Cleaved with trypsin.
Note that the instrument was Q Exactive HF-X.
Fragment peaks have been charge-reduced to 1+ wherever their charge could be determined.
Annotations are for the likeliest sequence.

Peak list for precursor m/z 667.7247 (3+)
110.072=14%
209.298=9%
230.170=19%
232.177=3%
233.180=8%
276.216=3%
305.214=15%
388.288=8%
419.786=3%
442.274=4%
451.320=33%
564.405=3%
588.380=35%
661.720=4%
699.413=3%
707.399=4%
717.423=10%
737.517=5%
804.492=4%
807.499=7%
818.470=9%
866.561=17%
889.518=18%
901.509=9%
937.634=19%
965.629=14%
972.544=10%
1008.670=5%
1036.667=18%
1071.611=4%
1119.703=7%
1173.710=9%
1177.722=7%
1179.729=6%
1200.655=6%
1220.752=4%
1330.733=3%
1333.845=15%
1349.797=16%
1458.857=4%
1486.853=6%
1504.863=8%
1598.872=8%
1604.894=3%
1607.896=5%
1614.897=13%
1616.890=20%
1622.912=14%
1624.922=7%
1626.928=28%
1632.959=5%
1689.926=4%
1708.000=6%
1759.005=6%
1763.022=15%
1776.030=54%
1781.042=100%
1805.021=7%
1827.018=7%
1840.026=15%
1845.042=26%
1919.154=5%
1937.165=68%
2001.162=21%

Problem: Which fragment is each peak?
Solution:
* 451.320 = y_1 +K[TMTpro]
* 588.380 = y_2 +H
* 717.423 = y_3 +E
* 818.470 = y_4 +T
* 737.517 = b_1 +[TMTpro]-K[TMTpro]
* 866.561 = b_2 +E
* 965.629 = b_3 +V
* 1036.667 = b_4 +A
* 707.399 = b_7^2 +M[Oxidation]TE
* 699.413 = y_3-18
* 901.509 = y_5-64
* 972.544 = y_6-64
* 1071.611 = y_7-64
* 1200.655 = y_8-64
* 1119.703 = b_5-64
* 1220.752 = b_6-64
* 1349.797 = b_7-64
* 1486.853 = b_8-64
* 937.634 = a_3
* 1008.670 = a_4
* 661.720 = p-18^3
* 2001.162 = p
* 110.072 = imm H
* 305.214 = tag ion

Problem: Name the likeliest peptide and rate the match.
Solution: [TMTpro]-K[TMTpro]EVAM[Oxidation]TEHK[TMTpro] (confidence 99%)

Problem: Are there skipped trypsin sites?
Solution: 1, namely after K1.

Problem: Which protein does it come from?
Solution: Sodium/potassium-transporting ATPase subunit alpha-3 (ATP1A3, P13637), residues 27 to 35.

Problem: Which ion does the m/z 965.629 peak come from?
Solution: The identity of the m/z 965.629 peak is b_3: the first 3 residues (KEV), charge 1+.

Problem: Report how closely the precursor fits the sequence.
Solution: The deviation from the calculated m/z of 667.7255 is -1.2 ppm.